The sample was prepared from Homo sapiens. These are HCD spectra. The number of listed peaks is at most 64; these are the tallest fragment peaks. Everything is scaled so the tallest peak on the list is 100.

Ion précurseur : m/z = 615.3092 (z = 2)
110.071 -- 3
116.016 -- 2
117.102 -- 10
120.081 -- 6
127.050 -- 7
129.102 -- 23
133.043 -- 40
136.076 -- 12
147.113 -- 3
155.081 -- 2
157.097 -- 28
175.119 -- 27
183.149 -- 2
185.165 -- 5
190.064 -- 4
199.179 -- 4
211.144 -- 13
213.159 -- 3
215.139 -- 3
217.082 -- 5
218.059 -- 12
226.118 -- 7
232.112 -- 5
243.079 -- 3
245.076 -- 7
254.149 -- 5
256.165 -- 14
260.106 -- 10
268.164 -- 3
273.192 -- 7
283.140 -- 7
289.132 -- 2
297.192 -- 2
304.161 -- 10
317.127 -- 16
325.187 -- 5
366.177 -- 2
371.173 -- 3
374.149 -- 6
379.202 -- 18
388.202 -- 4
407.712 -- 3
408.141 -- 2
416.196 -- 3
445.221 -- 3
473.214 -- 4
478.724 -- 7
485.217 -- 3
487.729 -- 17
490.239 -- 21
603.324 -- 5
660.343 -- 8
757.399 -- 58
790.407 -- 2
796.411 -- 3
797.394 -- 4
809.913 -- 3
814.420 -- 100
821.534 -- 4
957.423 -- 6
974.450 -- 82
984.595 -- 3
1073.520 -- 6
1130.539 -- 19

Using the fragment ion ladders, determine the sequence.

The precursor sits at m/z 615.3092 with charge 2+, so the neutral mass is 1228.604 Da.

y fragments, read from the C-terminus, starting with one water and one proton (19.018):
y1 175.119: +156.101 = R
y2 304.161: +129.042 = E
y3 490.239: +186.078 = W
y4 603.324: +113.085 = L/I
y5 660.343: +57.019 = G
y6 757.399: +97.056 = P
y7 814.420: +57.021 = G
y8 974.450: +160.030 = C(+57.02)
y9 1073.520: +99.070 = V
y10 1130.539: +57.019 = G
Delta mass, final y ion to intact peptide (MH+): 99.07 = V

For the b series, read from the N-terminus and start from a proton (1.007):
b(n) 157.097: +156.090 = possibly R, or G + V (order not shown)
b(n) 256.165: +99.068 = V
b(n) 416.196: +160.031 = C(+57.02)
b(n) 473.214: +57.018 = G

Spectrum assigned to VGVC(cam)GPGLWER (calc. 1228.602 Da). The mass differences alone cannot distinguish L from I.

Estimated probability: 99%
Labelled peaks: 129.102 (a2), 133.043 (imm. C(cam)), 155.081 (GP internal), 157.097 (b2), 175.119 (y1), 190.064 (C(cam)G-CO internal), 218.059 (C(cam)G internal), 232.112 (VC(cam)-CO internal), 256.165 (b3), 260.106 (VC(cam) internal), 268.164 (PGL internal), 304.161 (y2), 317.127 (GVC(cam) internal), 325.187 (GPGL internal), 374.149 (GVC(cam)G internal), 379.202 (y6²⁺), 388.202 (a4), 407.712 (y7²⁺), 416.196 (b4), 445.221 (a5), 473.214 (b5), 478.724 (y8-H2O²⁺), 487.729 (y8²⁺), 490.239 (y3), 603.324 (y4), 660.343 (y5), 757.399 (y6), 796.411 (y7-H2O), 797.394 (y7-NH3), 814.420 (y7), 957.423 (y8-NH3), 974.450 (y8), 1073.520 (y9), 1130.539 (y10)